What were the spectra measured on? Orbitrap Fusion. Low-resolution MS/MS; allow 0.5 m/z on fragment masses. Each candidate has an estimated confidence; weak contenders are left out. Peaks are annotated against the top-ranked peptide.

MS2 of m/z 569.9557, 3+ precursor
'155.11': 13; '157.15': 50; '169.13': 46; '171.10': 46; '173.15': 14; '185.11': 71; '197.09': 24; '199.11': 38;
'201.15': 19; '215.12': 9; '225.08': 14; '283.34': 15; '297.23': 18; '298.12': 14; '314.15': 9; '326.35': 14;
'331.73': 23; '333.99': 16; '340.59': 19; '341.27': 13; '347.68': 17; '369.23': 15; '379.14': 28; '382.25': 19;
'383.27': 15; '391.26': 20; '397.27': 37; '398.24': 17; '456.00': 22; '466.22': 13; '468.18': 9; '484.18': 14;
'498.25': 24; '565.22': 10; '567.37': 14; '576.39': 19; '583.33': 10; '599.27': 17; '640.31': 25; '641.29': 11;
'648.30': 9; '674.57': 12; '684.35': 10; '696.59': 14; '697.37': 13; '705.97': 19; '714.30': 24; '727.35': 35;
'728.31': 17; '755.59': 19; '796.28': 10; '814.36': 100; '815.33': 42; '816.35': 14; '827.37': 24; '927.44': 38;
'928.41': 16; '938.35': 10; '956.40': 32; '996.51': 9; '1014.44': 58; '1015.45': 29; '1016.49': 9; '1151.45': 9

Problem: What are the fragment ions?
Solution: 171.10 a2+ | 185.11 y1+ | 199.11 b2+ | 347.68 b7++ | 369.23 b4+ | 379.14 y3-H2O+ | 382.25 b8-H2O++ | 391.26 b8++ | 397.27 y3+ | 498.25 y4+ | 567.37 y11-H2O++ | 576.39 y11++ | 640.31 y6+ | 641.29 y6+ 13C | 705.97 y14++ | 727.35 y7+ | 728.31 y7+ 13C | 755.59 y15++ | 814.36 y8+ | 815.33 y8+ 13C | 927.44 y9+ | 928.41 y9+ 13C | 996.51 y10-H2O+ | 1014.44 y10+ | 1015.45 y10+ 13C | 1151.45 y11+

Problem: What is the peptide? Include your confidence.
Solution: TPVASTHSISSAATPDR(+10.01)
Estimated probability: 99%